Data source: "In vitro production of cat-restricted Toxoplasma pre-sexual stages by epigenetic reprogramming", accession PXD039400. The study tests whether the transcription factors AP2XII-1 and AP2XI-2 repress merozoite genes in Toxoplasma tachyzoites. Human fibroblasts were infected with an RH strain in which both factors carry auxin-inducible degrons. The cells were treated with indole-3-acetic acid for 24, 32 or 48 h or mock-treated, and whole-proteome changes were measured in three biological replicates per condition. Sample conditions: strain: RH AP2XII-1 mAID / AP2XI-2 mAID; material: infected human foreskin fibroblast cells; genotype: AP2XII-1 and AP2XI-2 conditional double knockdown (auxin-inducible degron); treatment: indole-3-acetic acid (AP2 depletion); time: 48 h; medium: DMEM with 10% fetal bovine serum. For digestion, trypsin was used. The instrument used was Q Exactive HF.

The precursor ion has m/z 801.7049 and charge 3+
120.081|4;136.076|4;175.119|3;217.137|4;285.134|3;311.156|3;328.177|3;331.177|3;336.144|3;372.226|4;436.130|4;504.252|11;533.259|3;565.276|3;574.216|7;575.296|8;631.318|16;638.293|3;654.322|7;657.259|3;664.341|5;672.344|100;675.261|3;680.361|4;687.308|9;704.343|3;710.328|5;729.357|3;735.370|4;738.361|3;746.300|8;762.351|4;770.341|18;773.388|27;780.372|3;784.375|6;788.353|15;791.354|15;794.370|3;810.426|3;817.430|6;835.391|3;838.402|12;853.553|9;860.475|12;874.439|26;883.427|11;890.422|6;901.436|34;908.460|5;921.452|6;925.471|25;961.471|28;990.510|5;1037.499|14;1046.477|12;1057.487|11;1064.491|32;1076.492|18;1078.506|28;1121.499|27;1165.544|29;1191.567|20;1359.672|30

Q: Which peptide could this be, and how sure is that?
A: {"LPEMTDTIYFAC[Carbamidomethyl]STTPASGANR": "99%"}

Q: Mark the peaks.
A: imm(F) = 120.08; imm(Y) = 136.08; y1 = 175.12; y5 = 504.25; internal PEMTD = 574.22; y6 = 575.30; y7-H2O = 654.32; y7 = 672.34; b6 = 687.31; b7-H2O = 770.34; y8 = 773.39; b7 = 788.35; y9 = 874.44; b8-H2O = 883.43; b8 = 901.44; y10 = 961.47; b9-H2O = 1046.48; b9 = 1064.49; y11 = 1121.50

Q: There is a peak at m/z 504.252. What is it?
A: m/z 504.252: y5, the last 5 residues (SGANR), charge 1+.

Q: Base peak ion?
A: The ion y7 gives the peak at m/z 672.344; it corresponds to the last 7 residues (PASGANR), charge 1+.